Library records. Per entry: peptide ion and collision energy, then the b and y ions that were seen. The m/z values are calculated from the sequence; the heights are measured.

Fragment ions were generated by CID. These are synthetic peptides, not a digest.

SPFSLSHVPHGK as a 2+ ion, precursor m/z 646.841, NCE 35
185.092 = 1 b2+
204.134 = 4 y2+
332.160 = 6 b3+
337.690 = 1 y6++
341.193 = 7 y3+
381.206 = 1 y7++
419.193 = 4 b4+
428.222 = 1 b8++
438.246 = 79 y4+
481.264 = 9 y9++
532.277 = 6 b5+
537.314 = 21 y5+
545.277 = 17 b10++
554.799 = 39 y10++
573.788 = 11 b11++
603.325 = 16 y11++
619.309 = 6 b6+
674.373 = 19 y6+
756.367 = 14 b7+
761.405 = 41 y7+
855.436 = 100 b8+
874.489 = 13 y8+
952.489 = 5 b9+
961.521 = 23 y9+
1089.548 = 15 b10+
1108.590 = 9 y10+
1146.569 = 2 b11+
1205.643 = 1 y11+

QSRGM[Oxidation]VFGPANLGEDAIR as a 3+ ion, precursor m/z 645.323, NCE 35
215.114 = 2 b4++
216.098 = 1 b2+
288.203 = 6 y2+
302.158 = 10 y5++
338.166 = 4 b6++
359.240 = 16 y3+
372.199 = 5 b3+
387.211 = 9 y7++
411.700 = 7 b7++
429.220 = 5 b4+
440.211 = 14 b8++
444.233 = 9 y8++
474.267 = 17 y4+
488.737 = 27 b9++
524.256 = 24 b10++
528.278 = 80 y10++
556.788 = 27 y11++
576.256 = 12 b5+
581.277 = 53 b11++
603.310 = 37 y5+
630.323 = 47 y12++
637.819 = 38 b12++
660.331 = 100 y6+
666.330 = 18 b13++
675.324 = 18 b6+
679.857 = 5 y13++
730.851 = 15 b14++
753.375 = 3 y14++
773.415 = 25 y7+
788.365 = 13 b15++
822.393 = 27 b7+
823.883 = 16 b16++
859.936 = 12 y16++
879.414 = 34 b8+
880.425 = 24 b17++
887.458 = 28 y8+
903.452 = 31 y17++
958.495 = 8 y9+
976.467 = 3 b9+
1047.504 = 11 b10+
1055.548 = 14 y10+
1112.569 = 9 y11+
1161.547 = 2 b11+
1259.638 = 1 y12+
1274.631 = 2 b12+
1460.695 = 1 b14+

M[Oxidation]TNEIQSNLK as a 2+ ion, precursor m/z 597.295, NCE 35
249.090 = 24 b2+
260.197 = 8 y2+
295.169 = 1 y5++
351.711 = 1 y6++
363.133 = 7 b3+
374.240 = 11 y3+
416.232 = 1 y7++
461.272 = 70 y4+
473.254 = 3 y8++
492.176 = 32 b4+
523.777 = 3 y9++
589.330 = 100 y5+
605.260 = 20 b5+
702.414 = 64 y6+
733.319 = 20 b6+
820.351 = 4 b7+
831.457 = 39 y7+
934.393 = 5 b8+
945.500 = 64 y8+
1046.548 = 7 y9+
1047.478 = 15 b9+

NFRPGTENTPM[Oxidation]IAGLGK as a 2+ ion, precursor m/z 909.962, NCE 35
262.119 = 1 b2+
317.218 = 7 y3+
374.240 = 37 y4+
401.728 = 6 y8++
418.220 = 48 b3+
445.277 = 42 y5+
452.252 = 1 y9++
509.241 = 4 b9++
509.273 = 4 y10++
515.273 = 3 b4+
557.767 = 3 b10++
558.361 = 14 y6+
572.294 = 4 b5+
624.319 = 1 y12++
631.285 = 11 b11++
673.342 = 10 b6+
687.827 = 10 b12++
701.356 = 8 y14++
705.396 = 5 y7+
723.346 = 12 b13++
751.856 = 35 b14++
779.406 = 23 y15++
802.384 = 79 b7+
802.449 = 79 y8+
808.398 = 28 b15++
836.909 = 13 b16++
852.941 = 19 y16++
903.497 = 2 y9+
916.427 = 9 b8+
1017.475 = 100 b9+
1017.540 = 100 y10+
1114.528 = 2 b10+
1146.582 = 5 y11+
1247.630 = 5 y12+
1261.563 = 13 b11+
1304.651 = 2 y13+
1374.647 = 35 b12+
1401.704 = 52 y14+
1445.684 = 42 b13+
1502.706 = 15 b14+
1557.805 = 2 y15+
1615.790 = 29 b15+
1672.811 = 8 b16+

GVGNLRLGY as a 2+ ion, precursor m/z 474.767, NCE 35
157.097 = 16 b2+
182.081 = 21 y1+
214.119 = 4 b3+
239.103 = 18 y2+
254.648 = 1 y4++
299.177 = 1 b6++
311.190 = 2 y5++
328.162 = 7 b4+
352.187 = 21 y3+
368.211 = 1 y6++
384.230 = 5 b8++
396.722 = 40 y7++
441.246 = 13 b5+
446.256 = 5 y8++
508.288 = 38 y4+
597.347 = 22 b6+
621.372 = 26 y5+
710.431 = 21 b7+
735.415 = 13 y6+
767.452 = 24 b8+
792.436 = 100 y7+

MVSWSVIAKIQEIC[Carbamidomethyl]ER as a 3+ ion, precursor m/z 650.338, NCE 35
231.116 = 4 b2+
289.142 = 1 y4++
304.162 = 1 y2+
318.148 = 2 b3+
417.692 = 1 y6++
464.192 = 3 y3+
474.234 = 1 y7++
501.776 = 2 b9++
504.228 = 2 b4+
538.282 = 6 y8++
558.318 = 3 b10++
573.800 = 11 y9++
577.276 = 4 y4+
591.260 = 3 b5+
622.347 = 17 b11++
630.342 = 22 y10++
679.877 = 12 y11++
686.868 = 2 b12++
690.328 = 2 b6+
706.319 = 4 y5+
723.393 = 29 y12++
743.410 = 2 b13++
803.412 = 1 b7+
816.432 = 16 y13++
823.426 = 1 b14++
834.377 = 3 y6+
859.948 = 100 y14++
874.449 = 3 b8+
887.947 = 1 b15++
909.483 = 8 y15++
947.461 = 1 y7+
1002.544 = 1 b9+
1075.556 = 1 y8+
1115.628 = 1 b10+
1146.594 = 1 y9+
1243.687 = 1 b11+
1259.678 = 1 y10+
1372.729 = 1 b12+